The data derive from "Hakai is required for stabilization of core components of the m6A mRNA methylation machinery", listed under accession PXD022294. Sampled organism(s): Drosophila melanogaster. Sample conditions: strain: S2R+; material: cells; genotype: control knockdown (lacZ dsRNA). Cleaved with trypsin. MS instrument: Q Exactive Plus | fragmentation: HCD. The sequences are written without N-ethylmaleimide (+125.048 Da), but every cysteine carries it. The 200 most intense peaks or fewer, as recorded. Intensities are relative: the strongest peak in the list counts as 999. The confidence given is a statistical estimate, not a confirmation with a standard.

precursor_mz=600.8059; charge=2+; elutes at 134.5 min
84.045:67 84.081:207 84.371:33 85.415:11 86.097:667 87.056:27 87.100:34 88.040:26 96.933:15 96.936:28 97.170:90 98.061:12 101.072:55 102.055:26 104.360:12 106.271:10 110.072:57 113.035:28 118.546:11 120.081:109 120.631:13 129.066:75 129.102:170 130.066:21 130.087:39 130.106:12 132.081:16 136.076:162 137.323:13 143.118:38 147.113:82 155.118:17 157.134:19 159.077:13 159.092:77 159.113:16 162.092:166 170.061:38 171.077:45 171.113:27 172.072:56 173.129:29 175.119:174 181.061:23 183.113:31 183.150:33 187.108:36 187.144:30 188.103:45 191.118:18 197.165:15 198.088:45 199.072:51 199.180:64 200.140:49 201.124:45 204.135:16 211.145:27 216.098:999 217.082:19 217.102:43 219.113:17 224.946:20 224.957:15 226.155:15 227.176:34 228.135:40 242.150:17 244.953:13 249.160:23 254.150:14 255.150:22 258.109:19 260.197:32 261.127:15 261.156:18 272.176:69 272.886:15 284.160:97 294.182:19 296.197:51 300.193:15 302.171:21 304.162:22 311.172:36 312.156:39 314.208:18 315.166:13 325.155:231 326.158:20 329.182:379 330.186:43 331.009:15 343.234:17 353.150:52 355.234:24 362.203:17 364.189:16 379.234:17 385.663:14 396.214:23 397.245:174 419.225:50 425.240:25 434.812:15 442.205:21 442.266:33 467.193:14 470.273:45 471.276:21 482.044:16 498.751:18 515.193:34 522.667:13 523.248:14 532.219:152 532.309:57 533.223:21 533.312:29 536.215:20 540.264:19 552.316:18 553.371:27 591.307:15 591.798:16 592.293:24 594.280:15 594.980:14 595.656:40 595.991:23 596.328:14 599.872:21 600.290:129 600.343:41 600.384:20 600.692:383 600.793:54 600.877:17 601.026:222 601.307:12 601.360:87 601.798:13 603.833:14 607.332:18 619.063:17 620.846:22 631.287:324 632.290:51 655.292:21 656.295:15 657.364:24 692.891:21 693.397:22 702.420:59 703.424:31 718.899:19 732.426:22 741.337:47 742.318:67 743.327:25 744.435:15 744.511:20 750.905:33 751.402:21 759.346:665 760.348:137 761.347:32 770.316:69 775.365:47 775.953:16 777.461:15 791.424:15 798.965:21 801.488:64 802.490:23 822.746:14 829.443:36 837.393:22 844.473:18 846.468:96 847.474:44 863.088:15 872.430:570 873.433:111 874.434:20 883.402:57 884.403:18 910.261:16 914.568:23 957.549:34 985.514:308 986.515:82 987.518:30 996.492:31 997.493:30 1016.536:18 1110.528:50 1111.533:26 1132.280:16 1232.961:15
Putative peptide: TNLLQVCER [99%]
Molecular formula: C50H85N15O17S
Explained intensity: 49%
Bond coverage: 7 of 8
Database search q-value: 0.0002
Source protein: Vinculin (Vinc, O46037)
Residues: 874-882
Organism: Drosophila melanogaster
Measured neutral mass: 1199.597 Da
Stretches of unproven order: T1-N2
Explained peaks:
immonium E-H2O: 84.045
immonium L/I: 86.097
immonium N: 87.056
immonium L/I+i: 87.100
immonium Q: 101.072
immonium E: 102.055
y1: 175.119
a2: 188.103
b2-H2O: 198.088
b2-NH3: 199.072
int LL-CO: 199.180
int NL-CO: 200.140
b2: 216.098
b2+i: 217.102
int LL: 227.176
int NL: 228.135
int LQ: 242.150
y2: 304.162
b3-H2O: 311.172
b3-NH3: 312.156
b3: 329.182
b3+i: 330.186
int LLQ: 355.234
b4-NH3: 425.240
b4: 442.266
y3-NH3: 515.193
y3: 532.219
y3+i: 533.223
b5-H2O: 552.316
precursor-H2O²⁺: 591.798
precursor-NH3²⁺: 592.293
y4: 631.287
y4+i: 632.290
y5-H2O: 741.337
y5-NH3: 742.318
y5-NH3+i: 743.327
y5: 759.346
y5+i: 760.348
y5+2i: 761.347
y6: 872.430
y6+i: 873.433
y6+2i: 874.434
y7: 985.514
y7+i: 986.515
y7+2i: 987.518